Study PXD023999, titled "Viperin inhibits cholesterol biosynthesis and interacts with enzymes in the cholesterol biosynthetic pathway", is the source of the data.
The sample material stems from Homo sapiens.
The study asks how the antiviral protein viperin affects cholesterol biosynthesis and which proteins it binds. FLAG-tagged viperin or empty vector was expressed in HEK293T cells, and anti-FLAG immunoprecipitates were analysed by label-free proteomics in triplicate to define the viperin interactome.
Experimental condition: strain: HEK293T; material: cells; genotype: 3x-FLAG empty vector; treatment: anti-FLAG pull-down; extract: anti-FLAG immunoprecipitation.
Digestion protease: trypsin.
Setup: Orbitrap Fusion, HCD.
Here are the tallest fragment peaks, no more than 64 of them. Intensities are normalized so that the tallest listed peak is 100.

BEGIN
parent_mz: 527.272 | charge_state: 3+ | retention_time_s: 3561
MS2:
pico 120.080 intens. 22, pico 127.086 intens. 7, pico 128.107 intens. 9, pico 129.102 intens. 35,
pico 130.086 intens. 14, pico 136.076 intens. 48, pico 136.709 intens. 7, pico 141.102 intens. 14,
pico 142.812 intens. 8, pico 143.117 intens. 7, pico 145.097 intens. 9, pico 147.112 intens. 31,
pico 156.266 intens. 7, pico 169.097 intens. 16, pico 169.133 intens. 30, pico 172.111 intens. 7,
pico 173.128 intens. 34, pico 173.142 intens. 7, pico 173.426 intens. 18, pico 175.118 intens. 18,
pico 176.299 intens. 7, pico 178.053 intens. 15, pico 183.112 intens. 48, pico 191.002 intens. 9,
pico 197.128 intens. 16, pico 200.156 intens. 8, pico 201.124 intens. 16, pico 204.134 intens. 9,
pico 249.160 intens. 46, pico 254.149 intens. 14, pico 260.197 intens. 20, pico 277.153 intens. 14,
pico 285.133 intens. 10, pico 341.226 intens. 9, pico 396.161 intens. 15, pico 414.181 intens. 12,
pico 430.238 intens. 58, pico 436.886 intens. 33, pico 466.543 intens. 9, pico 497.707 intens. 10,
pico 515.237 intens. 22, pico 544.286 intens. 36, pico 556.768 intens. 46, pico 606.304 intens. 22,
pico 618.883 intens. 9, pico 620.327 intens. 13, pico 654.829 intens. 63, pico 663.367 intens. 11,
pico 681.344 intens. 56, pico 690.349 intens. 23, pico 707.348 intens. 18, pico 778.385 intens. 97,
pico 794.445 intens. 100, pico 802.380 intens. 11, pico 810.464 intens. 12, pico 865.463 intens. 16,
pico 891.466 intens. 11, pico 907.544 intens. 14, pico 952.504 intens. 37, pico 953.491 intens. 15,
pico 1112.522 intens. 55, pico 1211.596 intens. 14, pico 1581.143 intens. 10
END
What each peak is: 173.128 -> a2; 175.118 -> y1; 183.112 -> b2-H2O; 201.124 -> b2; 254.149 -> b3-H2O; 430.238 -> y4; 436.886 -> y12+++; 544.286 -> y5; 556.768 -> y10++; 606.304 -> y11++; 654.829 -> y12++; 681.344 -> y6; 690.349 -> y13++; 865.463 -> y8; 952.504 -> y9; 1112.522 -> y10; 1211.596 -> y11
Interpretation: VTAPVC[Carbamidomethyl]SAIHNPTGR - near certain, 99%
Modifications: carbamidomethylation on C6 | Monoisotopic mass: 1578.7937 Da | Share of listed intensity explained: 41% | Precursor neutral mass: 1578.794 Da